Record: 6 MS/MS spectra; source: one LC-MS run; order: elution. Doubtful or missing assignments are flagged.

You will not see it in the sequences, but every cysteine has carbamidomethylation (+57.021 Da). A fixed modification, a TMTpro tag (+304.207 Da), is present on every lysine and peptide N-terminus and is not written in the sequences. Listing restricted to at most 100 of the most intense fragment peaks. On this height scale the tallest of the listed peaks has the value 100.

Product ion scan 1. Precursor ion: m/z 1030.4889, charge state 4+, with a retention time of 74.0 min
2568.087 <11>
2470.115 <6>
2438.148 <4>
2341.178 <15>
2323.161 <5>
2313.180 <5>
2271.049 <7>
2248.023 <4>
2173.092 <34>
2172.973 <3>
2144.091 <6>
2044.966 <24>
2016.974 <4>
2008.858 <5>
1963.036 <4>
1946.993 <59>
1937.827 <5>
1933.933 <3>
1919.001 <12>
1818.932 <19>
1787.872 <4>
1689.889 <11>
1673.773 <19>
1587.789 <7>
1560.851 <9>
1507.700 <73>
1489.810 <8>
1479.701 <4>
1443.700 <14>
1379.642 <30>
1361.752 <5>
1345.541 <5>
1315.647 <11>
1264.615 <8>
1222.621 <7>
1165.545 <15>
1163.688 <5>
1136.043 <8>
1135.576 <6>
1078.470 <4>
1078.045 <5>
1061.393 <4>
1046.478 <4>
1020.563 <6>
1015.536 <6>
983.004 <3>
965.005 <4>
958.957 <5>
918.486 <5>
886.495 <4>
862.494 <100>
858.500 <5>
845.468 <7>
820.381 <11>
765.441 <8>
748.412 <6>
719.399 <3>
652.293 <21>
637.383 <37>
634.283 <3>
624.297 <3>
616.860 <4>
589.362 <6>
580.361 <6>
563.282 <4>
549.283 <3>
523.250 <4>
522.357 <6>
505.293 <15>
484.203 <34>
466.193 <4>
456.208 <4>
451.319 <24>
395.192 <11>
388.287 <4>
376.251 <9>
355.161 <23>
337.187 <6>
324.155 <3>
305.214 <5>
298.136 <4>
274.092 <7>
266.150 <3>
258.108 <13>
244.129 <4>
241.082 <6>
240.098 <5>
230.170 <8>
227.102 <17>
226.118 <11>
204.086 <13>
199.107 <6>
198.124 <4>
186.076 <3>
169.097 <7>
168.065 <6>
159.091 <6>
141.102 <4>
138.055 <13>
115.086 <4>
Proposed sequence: REESPM[Oxidation]DVDQPS[Phospho]PSAQDTQSIVVSDGTPQGEK [fair, 80%]
Peaks accounted for:
198.124  int QP-CO
199.107  int TP
226.118  int QP
305.214  intact tag
451.319  y(1)+
580.361  y(2)+
624.297  b(8)-NH3++
637.383  y(3)+
719.399  b(3)+
748.412  y(4)-NH3+
765.441  y(4)+
845.468  y(5)-NH3+
862.494  y(5)+
983.004  y(16)++
1020.563  y(7)+
1165.545  b(7)+
1222.621  y(9)+
1264.615  b(8)+
1315.647  b(9)-CH4SO+
1379.642  b(9)+
1443.700  b(24)-H3PO4++
1479.701  a(10)+
1507.700  b(10)+
1673.773  b(12)-H3PO4+
1937.827  b(14)-H2O+
1946.993  y(16)-H2O+
2008.858  b(15)-H2O+
2568.087  b(20)-H2O+

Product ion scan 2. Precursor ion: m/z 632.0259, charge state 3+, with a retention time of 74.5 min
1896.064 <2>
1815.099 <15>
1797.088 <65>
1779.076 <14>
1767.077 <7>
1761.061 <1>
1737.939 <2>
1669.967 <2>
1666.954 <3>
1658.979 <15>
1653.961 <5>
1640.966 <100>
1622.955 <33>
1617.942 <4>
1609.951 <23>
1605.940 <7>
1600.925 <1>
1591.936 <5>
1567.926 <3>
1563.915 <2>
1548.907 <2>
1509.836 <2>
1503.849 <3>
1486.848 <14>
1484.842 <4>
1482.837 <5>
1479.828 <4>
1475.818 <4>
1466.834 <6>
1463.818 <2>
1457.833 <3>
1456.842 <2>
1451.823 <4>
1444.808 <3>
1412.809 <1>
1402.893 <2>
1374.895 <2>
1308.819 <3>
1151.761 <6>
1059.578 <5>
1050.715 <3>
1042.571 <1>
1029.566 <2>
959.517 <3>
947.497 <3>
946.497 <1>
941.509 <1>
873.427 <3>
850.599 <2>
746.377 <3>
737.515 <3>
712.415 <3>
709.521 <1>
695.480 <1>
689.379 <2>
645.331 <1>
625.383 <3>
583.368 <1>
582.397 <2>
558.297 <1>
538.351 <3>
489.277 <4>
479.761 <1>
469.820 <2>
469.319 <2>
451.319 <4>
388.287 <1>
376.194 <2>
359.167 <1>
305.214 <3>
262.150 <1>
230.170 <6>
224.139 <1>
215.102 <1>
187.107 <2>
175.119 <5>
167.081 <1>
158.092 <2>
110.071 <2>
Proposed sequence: KLSLTSS[Phospho]LNSR [fair, 70%]; KLSLTS[Phospho]SLNSR [speculative, 20%]
Peaks accounted for (first sequence):
158.092  y(1)-NH3+
175.119  y(1)+
262.150  y(2)+
305.214  intact tag
359.167  y(3)-NH3+
376.194  y(3)+
469.319  b(3)++
469.820  b(3)++ isotope
489.277  y(4)+
558.297  y(5)-H3PO4+
645.331  y(6)-H3PO4+
709.521  a(1)+
737.515  b(1)+
746.377  y(7)-H3PO4+
850.599  b(2)+
946.497  y(9)-H3PO4+
1050.715  b(4)+
1059.578  y(10)-H3PO4+
1151.761  b(5)+

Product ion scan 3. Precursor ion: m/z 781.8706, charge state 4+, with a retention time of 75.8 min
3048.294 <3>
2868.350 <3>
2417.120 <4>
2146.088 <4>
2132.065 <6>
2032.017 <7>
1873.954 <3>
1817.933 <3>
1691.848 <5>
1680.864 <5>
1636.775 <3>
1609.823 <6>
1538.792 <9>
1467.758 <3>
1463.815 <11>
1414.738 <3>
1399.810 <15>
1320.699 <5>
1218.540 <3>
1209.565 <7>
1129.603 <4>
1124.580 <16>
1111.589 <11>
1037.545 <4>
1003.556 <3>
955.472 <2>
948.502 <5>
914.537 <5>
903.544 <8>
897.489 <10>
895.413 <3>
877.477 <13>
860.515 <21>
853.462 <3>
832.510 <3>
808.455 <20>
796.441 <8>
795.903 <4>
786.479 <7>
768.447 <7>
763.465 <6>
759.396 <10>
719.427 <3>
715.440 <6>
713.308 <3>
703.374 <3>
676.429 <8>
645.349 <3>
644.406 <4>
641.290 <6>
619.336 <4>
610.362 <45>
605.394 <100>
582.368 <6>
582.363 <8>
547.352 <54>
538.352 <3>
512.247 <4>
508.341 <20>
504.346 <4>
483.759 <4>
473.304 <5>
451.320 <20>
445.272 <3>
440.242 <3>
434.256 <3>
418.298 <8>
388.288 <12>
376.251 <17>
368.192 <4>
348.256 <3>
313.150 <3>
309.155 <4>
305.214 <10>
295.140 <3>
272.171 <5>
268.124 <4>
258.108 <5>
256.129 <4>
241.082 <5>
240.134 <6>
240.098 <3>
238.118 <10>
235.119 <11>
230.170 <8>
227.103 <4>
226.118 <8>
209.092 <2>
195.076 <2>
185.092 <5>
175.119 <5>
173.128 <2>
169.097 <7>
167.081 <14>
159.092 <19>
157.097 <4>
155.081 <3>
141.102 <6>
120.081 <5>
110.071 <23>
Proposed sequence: APHWTS[Phospho]ASLTEAAAHPHS[Phospho]PEMK [fair, 80%]; APHWT[Phospho]SASLTEAAAHPHS[Phospho]PEMK [speculative, 10%]; APHWTSAS[Phospho]LTEAAAHPHS[Phospho]PEMK [speculative, 5%]
Organism: Rattus norvegicus
Peaks accounted for (first sequence):
110.071  imm H
159.092  imm W
305.214  intact tag
348.256  a(1)+
376.251  b(1)+
440.242  b(5)-H2O++
451.320  y(1)+
473.304  b(2)+
483.759  b(6)-H3PO4++
582.363  y(2)+
582.368  a(3)+
610.362  b(3)+
619.336  b(9)-H3PO4++
768.447  a(4)+
795.903  y(12)-H3PO4++
796.441  b(4)+
808.455  y(4)+
877.477  y(5)-H3PO4+
895.413  y(13)++
897.489  b(5)+
1037.545  b(7)-H3PO4+
1111.589  y(7)-H3PO4+
1124.580  b(8)-H3PO4+
1209.565  y(7)+
1467.758  b(11)-H3PO4+
1538.792  b(12)-H3PO4+
1609.823  b(13)-H3PO4+
1636.775  b(12)+
1680.864  b(14)-H3PO4+
1691.848  y(13)-H3PO4+
1817.933  b(15)-H3PO4+
2417.120  y(19)-H3PO4+

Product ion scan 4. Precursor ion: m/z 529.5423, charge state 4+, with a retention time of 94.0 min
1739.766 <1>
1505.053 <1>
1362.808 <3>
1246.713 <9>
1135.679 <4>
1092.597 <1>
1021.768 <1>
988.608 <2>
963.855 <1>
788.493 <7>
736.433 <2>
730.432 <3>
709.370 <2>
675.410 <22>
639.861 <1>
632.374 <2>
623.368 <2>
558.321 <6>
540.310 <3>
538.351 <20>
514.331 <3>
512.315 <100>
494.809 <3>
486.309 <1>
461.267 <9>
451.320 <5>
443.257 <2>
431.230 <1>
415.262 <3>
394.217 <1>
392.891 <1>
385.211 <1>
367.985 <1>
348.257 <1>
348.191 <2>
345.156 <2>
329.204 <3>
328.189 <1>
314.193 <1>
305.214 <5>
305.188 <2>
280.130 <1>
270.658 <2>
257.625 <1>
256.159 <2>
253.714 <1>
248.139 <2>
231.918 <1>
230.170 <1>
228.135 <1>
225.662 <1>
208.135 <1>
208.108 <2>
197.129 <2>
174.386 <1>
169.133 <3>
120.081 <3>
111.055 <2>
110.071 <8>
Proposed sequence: SS[Phospho]PPVQFSLLHSK [good, 85%]; S[Phospho]SPPVQFSLLHSK [speculative, 15%]
Modified residues: phosphorylation on S2 | Elemental formula: C81[13C]14H154N19[15N]4O28P | Calculated monoisotopic mass: 2114.1422 Da | Organism: Rattus norvegicus
Peaks accounted for (first sequence):
110.071  imm H
120.081  imm F
305.214  intact tag
329.204  y(3)-H2O++
348.191  int FSL
451.320  y(1)+
461.267  b(2)-H3PO4+
494.809  y(6)++
538.351  y(2)+
558.321  b(3)-H3PO4+
623.368  y(8)-H2O++
632.374  y(8)++
675.410  y(3)+
730.432  y(10)++
788.493  y(4)+
988.608  y(6)+
1135.679  y(7)+
1246.713  y(8)-NH3+
1362.808  y(9)+

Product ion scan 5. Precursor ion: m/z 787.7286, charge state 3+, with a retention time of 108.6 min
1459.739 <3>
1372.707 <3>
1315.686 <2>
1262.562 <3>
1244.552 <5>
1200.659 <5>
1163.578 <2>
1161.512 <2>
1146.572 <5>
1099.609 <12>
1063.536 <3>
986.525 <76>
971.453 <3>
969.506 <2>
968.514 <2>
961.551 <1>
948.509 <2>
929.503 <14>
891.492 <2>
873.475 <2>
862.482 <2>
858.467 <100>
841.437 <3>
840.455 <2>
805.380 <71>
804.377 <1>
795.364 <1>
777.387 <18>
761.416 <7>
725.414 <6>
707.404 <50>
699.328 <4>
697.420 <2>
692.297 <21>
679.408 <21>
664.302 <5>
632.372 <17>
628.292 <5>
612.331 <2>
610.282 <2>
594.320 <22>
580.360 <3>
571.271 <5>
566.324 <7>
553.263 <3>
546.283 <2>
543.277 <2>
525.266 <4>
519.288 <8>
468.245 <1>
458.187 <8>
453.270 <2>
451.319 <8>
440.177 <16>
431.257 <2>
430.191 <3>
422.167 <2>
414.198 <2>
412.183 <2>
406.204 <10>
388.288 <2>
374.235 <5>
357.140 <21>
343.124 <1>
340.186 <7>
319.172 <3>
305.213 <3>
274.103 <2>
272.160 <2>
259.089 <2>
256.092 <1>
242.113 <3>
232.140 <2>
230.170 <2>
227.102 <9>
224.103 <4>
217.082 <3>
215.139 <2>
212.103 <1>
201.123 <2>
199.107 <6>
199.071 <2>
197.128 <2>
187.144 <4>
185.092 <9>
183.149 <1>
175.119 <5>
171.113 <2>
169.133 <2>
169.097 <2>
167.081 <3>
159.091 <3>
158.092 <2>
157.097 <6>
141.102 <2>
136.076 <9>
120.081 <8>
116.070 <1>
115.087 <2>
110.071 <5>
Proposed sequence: S[Phospho]GYIPSGDTLGAPELLSSGR [firm, 99%]
Modified residues: phosphorylation on S1 | Elemental formula: C93[13C]7H163N24[15N]2O37P | Calculated monoisotopic mass: 2360.1586 Da | Organism: Rattus norvegicus
Peaks accounted for:
136.076  imm Y
141.102  int AP-CO
157.097  int PS-CO
158.092  y(1)-NH3+
167.081  int PS-H2O
169.097  int AP
171.113  int LG
175.119  y(1)+
185.092  int PS
187.144  int TL-CO
197.128  int TL-H2O
199.071  int DT-H2O
199.107  int PE-CO
201.123  int LS
215.139  int TL
217.082  int DT
224.103  int PSG-H2O
227.102  int PE
232.140  y(2)+
242.113  int PSG
256.092  int GDT-H2O
272.160  int TLG
274.103  int GDT
305.213  intact tag
319.172  y(3)+
340.186  int PEL
357.140  int PSGD
406.204  y(4)+
431.257  b(2)-H3PO4+
453.270  int PELL
458.187  int PSGDT
519.288  y(5)+
571.271  int PSGDTL
594.320  b(3)-H3PO4+
632.372  y(6)+
664.302  a(3)+
692.297  b(3)+
707.404  b(4)-H3PO4+
761.416  y(7)+
777.387  a(4)+
805.380  b(4)+
840.455  y(8)-H2O+
841.437  y(8)-NH3+
858.467  y(8)+
891.492  b(6)-H3PO4+
929.503  y(9)+
948.509  b(7)-H3PO4+
968.514  y(10)-H2O+
969.506  y(10)-NH3+
971.453  b(6)-H2O+
986.525  y(10)+
1063.536  b(8)-H3PO4+
1099.609  y(11)+
1161.512  b(8)+
1200.659  y(12)+
1244.552  b(9)-H2O+
1262.562  b(9)+
1315.686  y(13)+
1372.707  y(14)+
1459.739  y(15)+

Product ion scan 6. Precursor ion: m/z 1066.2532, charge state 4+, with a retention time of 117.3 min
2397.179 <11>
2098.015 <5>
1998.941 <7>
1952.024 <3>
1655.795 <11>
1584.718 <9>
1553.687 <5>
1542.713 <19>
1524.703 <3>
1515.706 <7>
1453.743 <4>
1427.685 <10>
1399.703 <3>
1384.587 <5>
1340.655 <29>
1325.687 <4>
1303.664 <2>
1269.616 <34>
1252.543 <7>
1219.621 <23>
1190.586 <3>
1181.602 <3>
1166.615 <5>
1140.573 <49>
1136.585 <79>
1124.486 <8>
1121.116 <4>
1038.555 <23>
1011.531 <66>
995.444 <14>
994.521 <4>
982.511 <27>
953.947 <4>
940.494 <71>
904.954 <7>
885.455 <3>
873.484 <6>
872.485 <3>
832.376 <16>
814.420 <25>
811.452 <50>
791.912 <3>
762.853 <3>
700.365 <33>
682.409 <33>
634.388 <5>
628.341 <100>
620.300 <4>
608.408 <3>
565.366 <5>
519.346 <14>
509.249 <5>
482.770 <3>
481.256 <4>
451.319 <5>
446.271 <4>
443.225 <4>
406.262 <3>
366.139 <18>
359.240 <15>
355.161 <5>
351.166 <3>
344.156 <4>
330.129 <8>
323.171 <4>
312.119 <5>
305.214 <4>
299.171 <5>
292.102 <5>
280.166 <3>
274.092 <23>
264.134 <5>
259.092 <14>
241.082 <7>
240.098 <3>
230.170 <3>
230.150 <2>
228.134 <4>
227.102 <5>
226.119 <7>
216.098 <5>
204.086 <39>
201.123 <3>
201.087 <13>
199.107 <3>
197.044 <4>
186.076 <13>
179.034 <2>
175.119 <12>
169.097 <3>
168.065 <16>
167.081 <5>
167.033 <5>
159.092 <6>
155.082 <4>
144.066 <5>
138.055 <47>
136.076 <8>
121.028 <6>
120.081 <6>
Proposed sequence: TLYEEAEEASDISQQVANLAIS[Phospho]PTT[Phospho]PGPAWPGDALR [firm, 98%]
Modified residues: phosphorylation on S22 and phosphorylation on T25 | Elemental formula: C174[13C]7H284N44[15N]2O68P2 | Calculated monoisotopic mass: 4260.9830 Da | Organism: Rattus norvegicus
Peaks accounted for:
136.076  imm Y
155.082  int PG
159.092  imm W
169.097  int PA
175.119  y(1)+
199.107  int PT
201.087  int EA
201.123  int IS
216.098  int SQ
226.119  int GPA
228.134  int QV
241.082  int EE-H2O
259.092  int EE
299.171  int QVA
305.214  intact tag
312.119  int EEA-H2O
323.171  int PGPA
330.129  int EEA
344.156  int SQQ
359.240  y(3)+
406.262  b(1)+
443.225  int SQQV
509.249  int PGPAW
519.346  b(2)+
628.341  y(6)+
682.409  b(3)+
811.452  b(4)+
814.420  y(7)+
885.455  y(8)+
940.494  b(5)+
982.511  y(9)+
1011.531  b(6)+
1136.585  y(11)+
1140.573  b(7)+
1219.621  y(12)-H3PO4+
1269.616  b(8)+
1340.655  b(9)+
1427.685  b(10)+
1515.706  y(14)+
1524.703  b(11)-H2O+
1542.713  b(11)+
1584.718  y(15)-H3PO4+
1655.795  b(12)+
1998.941  b(15)+
2098.015  b(16)+

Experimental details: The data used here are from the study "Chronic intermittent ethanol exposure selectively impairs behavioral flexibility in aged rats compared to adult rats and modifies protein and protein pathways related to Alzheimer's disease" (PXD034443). The biological source of the sample is Rattus norvegicus. Recorded for this sample: material: hippocampus; time: young adult (8 weeks old at start); extract: phosphopeptide enrichment; tmt mix: ethanol gavage and water gavage rats; fraction: 3. Proteolysis was carried out with trypsin. MS used: Q Exactive HF.